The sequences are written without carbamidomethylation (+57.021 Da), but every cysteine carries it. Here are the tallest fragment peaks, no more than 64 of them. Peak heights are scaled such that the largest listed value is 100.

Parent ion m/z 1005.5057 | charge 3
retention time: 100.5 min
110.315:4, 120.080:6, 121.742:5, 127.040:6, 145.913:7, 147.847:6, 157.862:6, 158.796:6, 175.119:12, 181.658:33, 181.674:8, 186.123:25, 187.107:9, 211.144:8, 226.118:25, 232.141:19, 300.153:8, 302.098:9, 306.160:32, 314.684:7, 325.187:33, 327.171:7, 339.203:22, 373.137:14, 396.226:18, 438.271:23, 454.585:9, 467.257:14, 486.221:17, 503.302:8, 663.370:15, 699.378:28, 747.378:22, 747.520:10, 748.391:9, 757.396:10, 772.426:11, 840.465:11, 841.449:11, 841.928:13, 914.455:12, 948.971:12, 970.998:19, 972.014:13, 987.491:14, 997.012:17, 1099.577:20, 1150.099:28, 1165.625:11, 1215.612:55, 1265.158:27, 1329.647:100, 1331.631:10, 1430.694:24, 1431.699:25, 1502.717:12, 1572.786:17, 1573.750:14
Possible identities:
1) ADADLVMTGTVLTVDDARPTAEAIAVADGR (90%)
Modifications: none
Chemical formula: C126H212N36O47S
Calculated mass: 3013.5026 Da
Precursor mass error: -2.4 ppm
Bonds covered: 12 of 29
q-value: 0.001
Protein match: Conserved protein (Rv0552, O06418)
Protein's organism: Mycobacterium tuberculosis
Neutral mass: 3013.495 Da
Order not fixed by the main ion series: A1-D4, G9-V11, T13-D15, A17-E22, A23-D28
Assignments:
110.315:4 (?), 120.080:6 (?), 121.742:5 (?), 127.040:6 (?), 145.913:7 (?), 147.847:6 (?), 157.862:6 (?), 158.796:6 (?), 175.119:12 (y1), 181.658:33 (?), 181.674:8 (?), 186.123:25 (?), 187.107:9 (?), 211.144:8 (?), 226.118:25 (?), 232.141:19 (y2), 300.153:8 (int ADL), 302.098:9 (int DAD), 306.160:32 (?), 314.684:7 (?), 325.187:33 (?), 327.171:7 (?), 339.203:22 (?), 373.137:14 (b4), 396.226:18 (?), 438.271:23 (?), 454.585:9 (?), 467.257:14 (?), 486.221:17 (b5), 503.302:8 (?), 663.370:15 (?), 699.378:28 (y14^2), 747.378:22 (?), 747.520:10 (?), 748.391:9 (y15-NH3^2), 757.396:10 (?), 772.426:11 (y8), 840.465:11 (?), 841.449:11 (?), 841.928:13 (?), 914.455:12 (y18^2), 948.971:12 (?), 970.998:19 (y19^2), 972.014:13 (?), 987.491:14 (?), 997.012:17 (?), 1099.577:20 (y22^2), 1150.099:28 (y23^2), 1165.625:11 (?), 1215.612:55 (y24^2), 1265.158:27 (y25^2), 1329.647:100 (?), 1331.631:10 (?), 1430.694:24 (?), 1431.699:25 (?), 1502.717:12 (b15), 1572.786:17 (?), 1573.750:14 (?)

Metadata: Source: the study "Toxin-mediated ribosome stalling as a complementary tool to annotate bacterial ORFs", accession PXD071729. Species of origin: Mycobacterium tuberculosis H37Rv. The peptides come from proteins digested with trypsin. Data were collected on Orbitrap Eclipse.